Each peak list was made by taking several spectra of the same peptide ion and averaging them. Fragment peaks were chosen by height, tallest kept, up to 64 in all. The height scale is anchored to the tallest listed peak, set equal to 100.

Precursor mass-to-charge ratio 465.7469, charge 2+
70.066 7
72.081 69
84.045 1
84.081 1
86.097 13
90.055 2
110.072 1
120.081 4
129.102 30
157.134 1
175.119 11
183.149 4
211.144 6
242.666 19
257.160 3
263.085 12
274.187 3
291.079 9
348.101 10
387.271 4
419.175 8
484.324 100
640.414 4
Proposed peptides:
1. C(pyrocam)FGVPLVR	near certain
Mods: cyclised carbamidomethylation on C1
Intensity explained: 86%
Bonds covered: 6 of 7
Peaks accounted for: y4 = 484.324, imm. V = 72.081, y4++ = 242.666, imm. L/I = 86.097, a2 = 263.085, y1 = 175.119, b3 = 348.101, b2 = 291.079, imm. P = 70.066, int. PL = 211.144, imm. F = 120.081, y6 = 640.414, y3 = 387.271, int. PL-CO = 183.149, y2 = 274.187, y2-NH3 = 257.160

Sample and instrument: Organism: Escherichia coli. Fragmentation: HCD.